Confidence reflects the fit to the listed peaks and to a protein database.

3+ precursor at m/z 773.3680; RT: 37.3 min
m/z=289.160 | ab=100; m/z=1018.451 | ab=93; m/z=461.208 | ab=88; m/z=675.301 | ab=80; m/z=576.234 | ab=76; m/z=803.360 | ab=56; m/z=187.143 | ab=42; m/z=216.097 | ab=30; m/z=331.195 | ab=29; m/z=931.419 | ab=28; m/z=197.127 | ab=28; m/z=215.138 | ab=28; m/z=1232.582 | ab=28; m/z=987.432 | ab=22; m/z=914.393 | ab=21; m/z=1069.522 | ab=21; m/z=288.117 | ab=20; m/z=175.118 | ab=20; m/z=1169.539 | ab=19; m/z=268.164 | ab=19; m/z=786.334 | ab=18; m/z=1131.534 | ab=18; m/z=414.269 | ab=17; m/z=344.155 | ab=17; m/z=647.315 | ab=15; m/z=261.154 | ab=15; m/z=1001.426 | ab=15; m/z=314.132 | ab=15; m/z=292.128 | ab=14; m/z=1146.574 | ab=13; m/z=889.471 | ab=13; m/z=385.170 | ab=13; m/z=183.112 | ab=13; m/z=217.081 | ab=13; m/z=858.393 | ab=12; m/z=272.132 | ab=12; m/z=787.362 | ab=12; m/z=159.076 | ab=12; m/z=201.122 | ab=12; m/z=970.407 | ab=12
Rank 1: LTASAD(+57.02)NQEVTISQQVDGDNR, 0.60; else LTASADNQE(+57.02)VTISQQVDGDNR, 0.05; else something unlisted, 0.35
Too few site-determining ions to place the modification firmly.
Neutral mass: 2317.082 Da
Peak labels, assuming the first: {"175.118": "y1", "289.160": "y2", "461.208": "y4", "576.234": "y5", "675.301": "y6", "803.360": "y7", "931.419": "y8", "1018.451": "y9", "1131.534": "y10", "1232.582": "y11", "215.138": "b2", "858.393": "b8", "987.432": "b9", "272.132": "y2-NH3", "786.334": "y7-NH3", "914.393": "y8-NH3", "1001.426": "y9-NH3", "197.127": "b2-H2O", "268.164": "b3-H2O", "970.407": "b9-NH3", "1169.539": "b11-H2O", "187.143": "a2", "159.076": "int(AS)", "183.112": "int(VT-H2O)", "201.122": "int(VT)", "216.097": "int(SQ)", "344.155": "int(SQQ)"}

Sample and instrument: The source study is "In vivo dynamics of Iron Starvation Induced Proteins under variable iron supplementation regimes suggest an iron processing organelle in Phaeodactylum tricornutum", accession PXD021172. The sample comes from Phaeodactylum tricornutum. Cells grown in Mf medium, then 3 days iron-deficient ± 1 µM Ga(III)-DFCH; sonication with digitonin, acetone precipitation, trypsin digestion, ZipTip desalting; nanoLC C18 50 cm, 2 h gradient, Q Exactive Plus, HCD Top20 DDA. Conditions of this sample: material: cells. Protein digestion was performed with trypsin. These spectra were measured on Q Exactive Plus.